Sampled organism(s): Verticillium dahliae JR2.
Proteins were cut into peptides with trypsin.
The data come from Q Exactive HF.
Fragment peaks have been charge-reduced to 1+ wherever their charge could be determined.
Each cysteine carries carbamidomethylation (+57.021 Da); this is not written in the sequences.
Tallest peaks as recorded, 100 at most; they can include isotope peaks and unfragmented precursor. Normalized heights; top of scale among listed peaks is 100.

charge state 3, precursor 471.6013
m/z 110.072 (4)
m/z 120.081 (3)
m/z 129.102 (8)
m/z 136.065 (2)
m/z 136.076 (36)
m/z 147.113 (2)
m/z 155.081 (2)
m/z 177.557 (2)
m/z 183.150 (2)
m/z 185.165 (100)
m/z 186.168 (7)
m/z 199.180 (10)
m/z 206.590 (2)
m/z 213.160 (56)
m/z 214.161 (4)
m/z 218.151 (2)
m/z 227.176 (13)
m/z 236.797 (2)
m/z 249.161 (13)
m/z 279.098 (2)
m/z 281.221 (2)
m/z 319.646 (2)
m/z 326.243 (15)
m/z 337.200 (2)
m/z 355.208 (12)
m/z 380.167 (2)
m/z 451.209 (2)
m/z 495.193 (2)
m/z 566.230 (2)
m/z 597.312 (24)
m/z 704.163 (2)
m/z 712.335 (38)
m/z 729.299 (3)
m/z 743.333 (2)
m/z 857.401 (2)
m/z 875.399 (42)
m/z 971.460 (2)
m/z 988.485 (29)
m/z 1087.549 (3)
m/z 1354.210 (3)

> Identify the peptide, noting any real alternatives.
VLLVLYDGGQHAK
ID confidence: 99%
Next best: none found

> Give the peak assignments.
110.07 imm H, 129.10 y1-H2O, 136.08 imm Y, 147.11 y1, 185.17 a2, 186.17 a2 isotope, 199.18 LL-CO internal, 213.16 b2, 214.16 b2 isotope, 218.15 y2, 227.18 LL internal, 279.10 YD internal, 326.24 b3, 337.20 y3-H2O, 355.21 y3, 380.17 GGQH internal, 597.31 y6, 712.34 y7, 875.40 y8, 971.46 y9-NH3, 988.49 y9, 1087.55 y10

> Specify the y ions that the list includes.
y1, y2, y3, y6, y7, y8, y9 and y10.

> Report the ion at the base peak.
The signal at m/z 185.165 is annotated a2: the first 2 residues (VL), charge 1+, minus CO.